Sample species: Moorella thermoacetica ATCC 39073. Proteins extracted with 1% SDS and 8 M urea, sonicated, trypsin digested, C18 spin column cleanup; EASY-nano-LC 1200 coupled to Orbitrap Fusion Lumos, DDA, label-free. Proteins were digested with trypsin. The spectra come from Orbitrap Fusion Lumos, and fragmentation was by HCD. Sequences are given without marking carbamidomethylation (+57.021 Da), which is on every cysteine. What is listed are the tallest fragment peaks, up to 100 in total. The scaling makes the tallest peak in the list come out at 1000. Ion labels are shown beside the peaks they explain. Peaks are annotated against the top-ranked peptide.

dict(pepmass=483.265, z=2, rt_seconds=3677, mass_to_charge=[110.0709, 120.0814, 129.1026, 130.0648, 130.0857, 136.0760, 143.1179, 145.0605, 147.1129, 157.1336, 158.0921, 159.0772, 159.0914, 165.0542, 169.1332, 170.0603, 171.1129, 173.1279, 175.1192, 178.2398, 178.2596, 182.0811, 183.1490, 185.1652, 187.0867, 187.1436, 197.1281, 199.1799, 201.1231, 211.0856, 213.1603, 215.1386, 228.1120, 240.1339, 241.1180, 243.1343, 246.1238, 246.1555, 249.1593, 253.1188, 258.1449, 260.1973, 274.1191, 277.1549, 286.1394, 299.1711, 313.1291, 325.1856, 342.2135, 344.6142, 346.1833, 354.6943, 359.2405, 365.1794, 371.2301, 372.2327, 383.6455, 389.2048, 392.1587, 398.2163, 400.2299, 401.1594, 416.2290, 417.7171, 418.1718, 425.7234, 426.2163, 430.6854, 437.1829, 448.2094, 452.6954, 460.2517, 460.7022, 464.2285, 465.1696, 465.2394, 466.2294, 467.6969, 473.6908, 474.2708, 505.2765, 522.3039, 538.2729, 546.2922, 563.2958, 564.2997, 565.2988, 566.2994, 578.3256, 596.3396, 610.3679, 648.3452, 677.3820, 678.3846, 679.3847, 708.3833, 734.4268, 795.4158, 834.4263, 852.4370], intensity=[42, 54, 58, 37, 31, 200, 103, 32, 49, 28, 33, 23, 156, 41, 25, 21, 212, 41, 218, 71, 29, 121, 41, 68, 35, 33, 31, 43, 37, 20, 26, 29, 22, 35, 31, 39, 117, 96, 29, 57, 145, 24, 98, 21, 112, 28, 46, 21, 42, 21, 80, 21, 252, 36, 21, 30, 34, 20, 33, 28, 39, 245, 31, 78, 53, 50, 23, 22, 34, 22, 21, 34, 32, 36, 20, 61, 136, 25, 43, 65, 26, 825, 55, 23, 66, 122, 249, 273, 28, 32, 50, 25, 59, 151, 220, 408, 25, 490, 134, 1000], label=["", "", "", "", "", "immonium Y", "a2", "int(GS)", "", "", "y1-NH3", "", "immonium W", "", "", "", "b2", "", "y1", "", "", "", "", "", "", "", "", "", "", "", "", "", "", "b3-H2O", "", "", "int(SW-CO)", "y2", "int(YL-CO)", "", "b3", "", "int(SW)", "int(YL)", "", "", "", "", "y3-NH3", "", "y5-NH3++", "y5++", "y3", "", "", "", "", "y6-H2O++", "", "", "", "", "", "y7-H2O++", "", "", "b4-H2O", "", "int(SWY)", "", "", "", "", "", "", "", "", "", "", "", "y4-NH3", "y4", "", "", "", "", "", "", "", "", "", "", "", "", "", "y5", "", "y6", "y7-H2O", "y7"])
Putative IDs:
- LGSWYLAR, probability 0.99
Modified residues: none | Intensity explained: 56% | Backbone bonds with an ion: 7 of 7 | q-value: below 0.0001 | Order not shown by the fragments: none